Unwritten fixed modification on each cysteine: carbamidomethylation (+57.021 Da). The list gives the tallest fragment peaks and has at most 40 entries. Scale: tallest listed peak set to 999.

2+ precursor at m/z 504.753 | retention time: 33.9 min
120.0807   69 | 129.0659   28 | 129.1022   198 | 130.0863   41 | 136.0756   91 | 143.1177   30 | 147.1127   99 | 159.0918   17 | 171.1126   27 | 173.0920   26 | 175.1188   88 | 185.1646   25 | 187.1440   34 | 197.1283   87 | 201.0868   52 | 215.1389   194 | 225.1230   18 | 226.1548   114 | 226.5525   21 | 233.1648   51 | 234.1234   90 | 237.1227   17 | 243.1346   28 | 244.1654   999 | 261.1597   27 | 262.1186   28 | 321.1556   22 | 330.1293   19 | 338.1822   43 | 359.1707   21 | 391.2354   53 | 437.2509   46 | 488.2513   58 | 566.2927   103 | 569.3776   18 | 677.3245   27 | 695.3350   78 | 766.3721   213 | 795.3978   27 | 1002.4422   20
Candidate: EIAEEVYR 0.99
PTMs: none
Formula: C44H69N11O16
Calculated monoisotopic mass: 1007.4924 Da
Explained intensity: 30%
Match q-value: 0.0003
From protein: 3-keto-5-aminohexanoate cleavage protein (Ferpe_0539, H9UAY4)
Protein positions: 29-36
Taxon: Fervidobacterium pennivorans
Cleavage: one end was not made by the enzyme
Fragment annotation: immonium Y (136.08), y_1 (175.12), a_2 (215.14), b_2-H2O (225.12), b_2 (243.13), y_2-NH3 (321.16), AEE internal (330.13), y_2 (338.18), y_3 (437.25), y_4 (566.29), y_5-H2O (677.32), y_5 (695.34), y_6 (766.37)

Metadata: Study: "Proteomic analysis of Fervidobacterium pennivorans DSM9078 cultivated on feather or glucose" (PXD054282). Species: Fervidobacterium pennivorans DSM 9078. Conditions of this sample: strain: DSM 9078; genome: CP003260. The digest was prepared with trypsin. The measurements were made on Orbitrap Exploris 480.